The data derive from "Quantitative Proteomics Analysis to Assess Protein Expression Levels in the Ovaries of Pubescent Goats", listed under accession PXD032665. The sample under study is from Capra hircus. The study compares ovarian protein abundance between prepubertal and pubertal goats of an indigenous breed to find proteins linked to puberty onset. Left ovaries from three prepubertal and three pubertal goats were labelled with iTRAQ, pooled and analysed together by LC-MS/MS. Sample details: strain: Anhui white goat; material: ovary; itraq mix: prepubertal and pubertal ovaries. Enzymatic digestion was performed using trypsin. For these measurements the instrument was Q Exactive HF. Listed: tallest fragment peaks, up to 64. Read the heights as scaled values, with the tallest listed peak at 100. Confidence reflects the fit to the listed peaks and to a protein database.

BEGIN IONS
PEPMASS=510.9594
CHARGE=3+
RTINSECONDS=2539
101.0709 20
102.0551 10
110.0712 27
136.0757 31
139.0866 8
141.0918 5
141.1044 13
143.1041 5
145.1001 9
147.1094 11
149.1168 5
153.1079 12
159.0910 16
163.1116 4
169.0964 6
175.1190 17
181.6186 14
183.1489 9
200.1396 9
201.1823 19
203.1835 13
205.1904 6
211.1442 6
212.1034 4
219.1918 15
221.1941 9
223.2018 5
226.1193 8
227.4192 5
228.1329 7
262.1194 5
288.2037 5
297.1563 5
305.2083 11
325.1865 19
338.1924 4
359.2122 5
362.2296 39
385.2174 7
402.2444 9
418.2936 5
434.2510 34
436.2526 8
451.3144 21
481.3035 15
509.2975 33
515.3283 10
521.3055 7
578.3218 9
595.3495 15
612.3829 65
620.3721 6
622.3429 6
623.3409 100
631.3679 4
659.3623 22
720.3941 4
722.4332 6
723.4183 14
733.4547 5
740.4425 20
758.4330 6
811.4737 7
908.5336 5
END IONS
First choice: (+304.21)-GFNPAQPLNIR 0.99
Modified residues: an iTRAQ 8-plex tag on the N-terminus; Molecular formula: C62[13C]7H111N20[15N]O18; Calculated monoisotopic mass: 1529.8621 Da; Error: -3.7 ppm; Matched intensity: 54%; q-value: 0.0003; Neutral mass: 1529.856 Da; Order not shown by the fragments: none
Identified fragments:
101.0709 → imm(Q)
169.0964 → int(PA)
175.1190 → y1
183.1489 → int(PL-CO)
200.1396 → int(LN-CO)
211.1442 → int(PL)
212.1034 → int(NP)
226.1193 → int(QP)
228.1329 → int(LN)
262.1194 → int(FN)
288.2037 → y2
297.1563 → int(PAQ)
325.1865 → int(PLN)
362.2296 → b1
385.2174 → y3-NH3
402.2444 → y3
481.3035 → a2
509.2975 → b2
515.3283 → y4
595.3495 → a3
612.3829 → y5
623.3409 → b3
720.3941 → b4
723.4183 → y6-NH3
740.4425 → y6
811.4737 → y7
908.5336 → y8